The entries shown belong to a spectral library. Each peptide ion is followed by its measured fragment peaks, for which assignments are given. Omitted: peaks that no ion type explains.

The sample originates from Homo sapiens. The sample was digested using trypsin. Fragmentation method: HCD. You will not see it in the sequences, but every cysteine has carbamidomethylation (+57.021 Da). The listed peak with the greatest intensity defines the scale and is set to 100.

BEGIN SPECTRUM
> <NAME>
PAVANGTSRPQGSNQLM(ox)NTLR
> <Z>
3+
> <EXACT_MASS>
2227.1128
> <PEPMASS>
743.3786
Peak m/z	Height	Annotation
141.102	36	a2
143.118	3	int AV-CO
169.097	100	b2
171.113	2	int AV
175.119	3	y1
240.171	2	a3
268.166	42	b3
311.207	8	a4
339.203	20	b4
436.220	6	b5-NH3
453.247	3	b5
650.326	2	y5
679.336	2	y12-NH3^2
722.048	19	prec-CH4SO^3
733.355	2	b15^2
737.381	3	prec-H2O^3
737.704	16	prec-NH3^3
777.407	2	y14-CH4SO^2
809.408	8	y14^2
827.934	3	y15-CH4SO^2
856.446	16	y16-CH4SO^2
859.932	13	y15^2
879.432	3	y16-H2O^2
888.445	34	y16^2
913.471	28	y17-CH4SO^2
936.958	7	y17-NH3^2
945.466	61	y17^2
948.988	41	y18-CH4SO^2
972.464	10	y18-NH3^2
980.987	81	y18^2
998.520	30	y19-CH4SO^2
1030.521	58	y19^2
1034.041	19	y20-CH4SO^2
1057.038	3	y20-H2O^2
1066.038	27	y20^2
END SPECTRUM
Probability: 99%

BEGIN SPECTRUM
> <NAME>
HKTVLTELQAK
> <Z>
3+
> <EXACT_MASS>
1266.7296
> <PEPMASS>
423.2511
Peak m/z	Height	Annotation
110.072	32	immonium H
129.103	35	y1-H2O
130.087	9	y1-NH3
147.113	13	y1
187.145	5	int LT-CO
201.124	45	y2-NH3
215.141	11	int LT
218.150	26	y2
231.099	13	int TE
266.162	6	b2
328.199	11	y3-H2O
329.181	11	y3-NH3
346.209	7	y3
459.292	80	y4
466.279	11	b4
570.330	10	y5-H2O
579.362	9	b5
588.335	71	y5
689.385	100	y6
END SPECTRUM
Probability: 99%

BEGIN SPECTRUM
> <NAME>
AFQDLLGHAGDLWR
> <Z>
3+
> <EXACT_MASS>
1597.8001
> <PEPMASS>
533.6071
Peak m/z	Height	Annotation
110.071	13	immonium H
120.081	100	immonium F
158.092	2	y1-NH3
159.091	4	immonium W
167.092	4	int GH-CO
175.119	11	y1
191.117	88	a2
195.088	11	int GH
201.123	9	int DL-CO
209.103	3	int HA
219.112	16	b2
229.118	8	int DL
244.092	20	int QD
266.124	5	int GHA
276.134	5	int FQ
308.171	4	int LGH
323.667	2	y5^2
344.171	3	y2-NH3
357.176	18	int QDL
361.197	7	y2
379.206	2	int LGHA
381.150	2	int HAGD
391.160	4	int FQD
427.716	28	y7^2
456.226	33	y8^2
474.281	28	y3
504.253	4	y9-NH3^2
512.769	22	y9^2
569.311	16	y10^2
589.307	5	y4
626.824	28	y11^2
646.330	38	y5
681.849	22	y12-H2O^2
682.342	53	y12-NH3^2
690.853	16	y12^2
717.367	61	y6
764.393	4	y13^2
854.422	18	y7
894.424	2	y8-NH3
911.446	57	y8
1024.533	18	y9
1137.608	4	y10
END SPECTRUM
Probability: 99%